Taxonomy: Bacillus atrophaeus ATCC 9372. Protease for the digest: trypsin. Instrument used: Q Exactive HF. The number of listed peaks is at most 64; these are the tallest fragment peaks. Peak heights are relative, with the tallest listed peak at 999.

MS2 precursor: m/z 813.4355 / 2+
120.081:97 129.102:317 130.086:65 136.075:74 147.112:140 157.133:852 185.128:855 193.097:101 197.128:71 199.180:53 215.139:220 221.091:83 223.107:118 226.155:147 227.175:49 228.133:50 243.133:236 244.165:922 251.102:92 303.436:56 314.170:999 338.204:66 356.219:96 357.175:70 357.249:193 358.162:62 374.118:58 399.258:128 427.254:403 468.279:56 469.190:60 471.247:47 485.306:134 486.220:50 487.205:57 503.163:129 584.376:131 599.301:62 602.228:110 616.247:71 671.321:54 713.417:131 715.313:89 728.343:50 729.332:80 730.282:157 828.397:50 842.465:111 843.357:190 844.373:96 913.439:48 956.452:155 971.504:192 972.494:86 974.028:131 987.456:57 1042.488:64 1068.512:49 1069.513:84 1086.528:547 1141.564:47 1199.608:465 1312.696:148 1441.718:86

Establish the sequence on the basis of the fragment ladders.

The precursor m/z of 813.4355 at charge 2+ translates to a neutral mass of 1624.856 Da.

The y ladder begins at 19.018 (water plus a proton) and is read from the C-terminus:
y1 147.112: +128.094 = K
y2 244.165: +97.053 = P
y3 357.249: +113.084 = L/I
y4 485.306: +128.057 = Q
y5 584.376: +99.070 = V
y6 713.417: +129.041 = E
y7 842.465: +129.048 = E
y8 971.504: +129.039 = E
y9 1086.528: +115.024 = D
y10 1199.608: +113.080 = L/I
y11 1312.696: +113.088 = L/I
What remains between the final y ion and the whole peptide (MH+)? 313.17 = a gap (residues unknown)

Reading from the N-terminal end, the b series starts at a proton (1.007):
b2 185.128: +184.121 = perhaps A + L/I (order unknown)
b3 314.170: +129.042 = E
b4 427.254: +113.084 = L/I
b? 1042.488: +615.234 = a gap (residues unknown)
b? 1141.564: +99.076 = V

Reading, N- to C-terminus: [184.121 Da]ELLDEEEVQLPK (unresolved stretches are given as masses). L is written for L/I.

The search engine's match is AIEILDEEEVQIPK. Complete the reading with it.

The gap of 184.121 is AI, calculated 184.121.
Peptide mass: 1624.856 Da (calculated).

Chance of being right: 99%
Annotation: [(129.102, "y1-H2O+"), (130.086, "y1-NH3+"), (147.112, "y1+"), (157.133, "a2+"), (185.128, "b2+"), (199.180, "IL-CO internal"), (215.139, "IE-CO internal"), (226.155, "y2-H2O+"), (227.175, "IL internal"), (228.133, "VQ internal"), (243.133, "IE internal"), (244.165, "y2+"), (314.170, "b3+"), (338.204, "IEI-H2O internal"), (356.219, "IEI internal"), (357.175, "EVQ internal"), (357.249, "y3+"), (358.162, "LDE internal"), (374.118, "DEE internal"), (399.258, "a4+"), (427.254, "b4+"), (468.279, "y4-NH3+"), (471.247, "EILD internal"), (485.306, "y4+"), (486.220, "EEVQ internal"), (487.205, "LDEE internal"), (503.163, "DEEE internal"), (584.376, "y5+"), (713.417, "y6+"), (842.465, "y7+"), (971.504, "y8+"), (1042.488, "b9+"), (1068.512, "y9-H2O+"), (1086.528, "y9+"), (1141.564, "b10+"), (1199.608, "y10+"), (1312.696, "y11+")]